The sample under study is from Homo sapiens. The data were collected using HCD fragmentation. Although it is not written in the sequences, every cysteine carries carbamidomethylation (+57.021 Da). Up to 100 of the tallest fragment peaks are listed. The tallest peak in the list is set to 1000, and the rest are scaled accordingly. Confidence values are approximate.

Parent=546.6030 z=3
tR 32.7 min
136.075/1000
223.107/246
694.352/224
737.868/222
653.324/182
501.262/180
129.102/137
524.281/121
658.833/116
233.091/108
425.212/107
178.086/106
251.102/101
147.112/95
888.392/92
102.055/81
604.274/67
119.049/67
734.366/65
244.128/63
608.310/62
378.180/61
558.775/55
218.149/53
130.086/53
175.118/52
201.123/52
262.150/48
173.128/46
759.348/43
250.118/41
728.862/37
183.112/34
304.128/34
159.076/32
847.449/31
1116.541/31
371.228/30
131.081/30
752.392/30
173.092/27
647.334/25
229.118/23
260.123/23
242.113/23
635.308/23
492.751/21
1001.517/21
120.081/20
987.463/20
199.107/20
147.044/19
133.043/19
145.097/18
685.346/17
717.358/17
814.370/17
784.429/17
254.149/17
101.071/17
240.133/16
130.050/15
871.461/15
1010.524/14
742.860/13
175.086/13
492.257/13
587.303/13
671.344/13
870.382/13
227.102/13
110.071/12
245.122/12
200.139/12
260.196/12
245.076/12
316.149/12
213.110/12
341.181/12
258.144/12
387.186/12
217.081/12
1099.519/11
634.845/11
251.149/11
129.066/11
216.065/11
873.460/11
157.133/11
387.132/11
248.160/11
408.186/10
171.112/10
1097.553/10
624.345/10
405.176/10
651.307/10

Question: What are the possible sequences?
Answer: YSATVDQRLPECAK - 0.99

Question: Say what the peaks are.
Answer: 147.112: y1 +K, 218.149: y2 +A, 378.180: y3 +C, 604.274: y5 +PE, 717.358: y6 +L, 873.460: y7 +R, 1001.517: y8 +Q, 501.262: y8^2, 1116.541: y9 +D, 558.775: y9^2, 608.310: y10^2 +V, 658.833: y11^2 +T, 694.352: y12^2 +A, 737.868: y13^2 +S, 251.102: b2 +YS, 129.102: y1-H2O, 130.086: y1-NH3, 200.139: y2-H2O, 201.123: y2-NH3, 492.257: y8-H2O^2, 492.751: y8-NH3^2, 1099.519: y9-NH3, 685.346: y12-H2O^2, 728.862: y13-H2O^2, 233.091: b2-H2O, 304.128: b3-H2O, 405.176: b4-H2O, 223.107: a2, 131.081: internal SA-CO, 145.097: internal AT-CO, 159.076: internal SA, 173.092: internal AT, 199.107: internal PE-CO, 227.102: internal PE, 242.113: internal SAT-H2O, 260.123: internal SAT, 316.149: internal TVD, 387.132: internal PEC, 387.186: internal ATVD, 101.071: imm. Q, 102.055: imm. E, 133.043: imm. C(cam), 136.075: imm. Y

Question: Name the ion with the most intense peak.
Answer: m/z 136.075 is imm. Y: the immonium ion of tyrosine.

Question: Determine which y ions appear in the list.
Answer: y1, y2, y3, y5, y6, y7, y8, y9, y10, y11, y12 and y13.

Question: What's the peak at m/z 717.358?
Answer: m/z: 717.358 | Ion: y6 | Description: the last 6 residues (LPECAK), charge 1+

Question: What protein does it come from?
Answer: 26S proteasome non-ATPase regulatory subunit 12 (PSMD12, O00232), residues 20 to 33.